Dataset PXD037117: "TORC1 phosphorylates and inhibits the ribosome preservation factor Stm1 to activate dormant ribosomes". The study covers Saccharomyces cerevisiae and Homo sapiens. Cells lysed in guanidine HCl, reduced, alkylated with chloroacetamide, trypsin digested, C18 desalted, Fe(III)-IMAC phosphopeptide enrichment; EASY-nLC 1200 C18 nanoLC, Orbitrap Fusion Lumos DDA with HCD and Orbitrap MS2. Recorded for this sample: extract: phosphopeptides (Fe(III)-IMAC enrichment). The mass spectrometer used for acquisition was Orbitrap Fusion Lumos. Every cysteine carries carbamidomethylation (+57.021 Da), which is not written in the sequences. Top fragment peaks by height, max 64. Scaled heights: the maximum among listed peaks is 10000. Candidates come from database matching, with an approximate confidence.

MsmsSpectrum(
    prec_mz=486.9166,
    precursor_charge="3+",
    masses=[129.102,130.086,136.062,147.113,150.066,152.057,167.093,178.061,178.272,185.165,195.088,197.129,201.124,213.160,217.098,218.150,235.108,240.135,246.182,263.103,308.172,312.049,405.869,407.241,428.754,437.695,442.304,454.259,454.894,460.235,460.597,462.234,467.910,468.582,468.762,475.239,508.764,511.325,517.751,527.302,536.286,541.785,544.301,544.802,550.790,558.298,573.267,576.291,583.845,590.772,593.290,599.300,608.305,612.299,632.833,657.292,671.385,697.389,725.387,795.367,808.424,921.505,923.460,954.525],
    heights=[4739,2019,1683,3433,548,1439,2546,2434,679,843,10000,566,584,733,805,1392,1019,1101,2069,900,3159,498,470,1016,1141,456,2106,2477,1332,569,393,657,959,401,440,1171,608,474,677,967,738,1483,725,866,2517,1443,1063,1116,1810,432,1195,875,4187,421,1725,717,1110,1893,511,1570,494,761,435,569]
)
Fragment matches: 129.102 = y1-H2O, 130.086 = y1-NH3, 147.113 = y1, 167.093 = a2, 185.165 = int(IV-CO), 195.088 = b2, 197.129 = int(PV), 213.160 = int(IV), 246.182 = y2, 308.172 = b3, 407.241 = b4, 442.304 = y4, 454.259 = prec-H3PO4(3+), 460.235 = b9-H3PO4(2+), 462.234 = y8(2+), 467.910 = y12(3+), 508.764 = b10-H3PO4(2+), 511.325 = y5-H3PO4, 517.751 = y9-H2O(2+), 527.302 = y10-H3PO4(2+), 536.286 = b5, 558.298 = b11-H3PO4(2+), 576.291 = y10(2+), 583.845 = y11-H3PO4(2+), 632.833 = y11(2+), 697.389 = y7-H3PO4, 795.367 = y7, 923.460 = y8, 954.525 = y9-H3PO4
Peptide call: GHIVEKGES[Phospho]PVVK
Posterior probability: 0.99
Mods: phosphorylation on S9
Chemical formula: C61H104N17O22P
Calculated mass: 1457.7279 Da
Precursor error: +0.0 ppm
Matched intensity: 59%
Bonds covered: 9 of 12
Order taken from the database: G7-S9, P10-V11